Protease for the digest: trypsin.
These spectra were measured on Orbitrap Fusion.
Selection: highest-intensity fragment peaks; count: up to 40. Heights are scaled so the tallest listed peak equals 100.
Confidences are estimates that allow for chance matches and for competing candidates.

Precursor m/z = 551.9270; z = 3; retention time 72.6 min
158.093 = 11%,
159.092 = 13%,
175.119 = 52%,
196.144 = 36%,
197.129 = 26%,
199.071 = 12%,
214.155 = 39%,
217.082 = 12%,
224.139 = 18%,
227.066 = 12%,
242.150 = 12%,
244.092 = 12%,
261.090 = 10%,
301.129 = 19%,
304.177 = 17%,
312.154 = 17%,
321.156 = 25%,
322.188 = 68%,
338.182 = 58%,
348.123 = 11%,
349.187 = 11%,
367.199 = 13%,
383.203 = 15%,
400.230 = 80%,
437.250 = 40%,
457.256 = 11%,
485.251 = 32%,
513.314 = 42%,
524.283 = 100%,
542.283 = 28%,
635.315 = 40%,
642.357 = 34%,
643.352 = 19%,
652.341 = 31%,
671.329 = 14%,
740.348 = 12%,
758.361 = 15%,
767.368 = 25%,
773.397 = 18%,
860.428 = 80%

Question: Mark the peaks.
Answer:
y1: 175.119
y2: 338.182
y3: 437.250
y4: 524.283
y5: 652.341
y6: 767.368
b3: 322.188
b4: 485.251
b5: 671.329
b6: 758.361
y1-NH3: 158.093
y2-NH3: 321.156
y5-NH3: 635.315
b3-H2O: 304.177
b6-H2O: 740.348
a4: 457.256
SE-H2O internal: 199.071
SE internal: 217.082
DQ internal: 244.092
HY internal: 301.129
imm. W: 159.092

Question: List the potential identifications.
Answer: ALHYWSEDQSVYR
Est. probability: 99%

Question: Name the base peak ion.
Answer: That peak, m/z 524.283, is y4: the last 4 residues (SVYR), charge 1+.